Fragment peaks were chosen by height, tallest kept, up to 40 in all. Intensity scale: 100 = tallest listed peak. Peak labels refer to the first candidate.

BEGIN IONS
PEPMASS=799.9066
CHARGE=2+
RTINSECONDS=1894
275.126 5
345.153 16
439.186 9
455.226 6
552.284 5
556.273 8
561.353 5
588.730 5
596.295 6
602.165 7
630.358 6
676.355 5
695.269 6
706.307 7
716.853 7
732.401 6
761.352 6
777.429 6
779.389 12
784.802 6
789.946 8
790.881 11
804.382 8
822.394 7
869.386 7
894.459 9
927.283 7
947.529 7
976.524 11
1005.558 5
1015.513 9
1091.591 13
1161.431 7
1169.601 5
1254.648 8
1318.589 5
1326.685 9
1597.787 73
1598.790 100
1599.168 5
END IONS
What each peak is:
561.353,y(5)+
777.429,y(7)+ +DT
947.529,y(9)+ +GL
1091.591,y(11)+ +SG
1254.648,y(12)+ +Y
345.153,b(3)+ +C[+57.0215]LA
822.394,b(8)+
804.382,b(8)-H2O+
790.881,parent-H2O++
1598.790,parent+
Candidate sequences:
- C[+57.0215]LAYSGGLDTSTILK	85%
- none of these	15%
Elemental formula: C69H115N17O24S; Calculated monoisotopic mass: 1597.8022 Da; Error: -2.2 ppm; Protein: Argininosuccinate synthase (PDIGIT_LOCUS4742, A0A9W4U9A5); Species: Periconia digitata; Observed mass: 1597.799 Da; Cleavage: one end was not made by the enzyme

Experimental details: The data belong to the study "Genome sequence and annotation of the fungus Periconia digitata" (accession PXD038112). Source organism: Periconia digitata. The sample: strain: Y3 (CNCM I-4278); material: mycelium. enzyme=trypsin. Measurements were performed with timsTOF Pro as the instrument.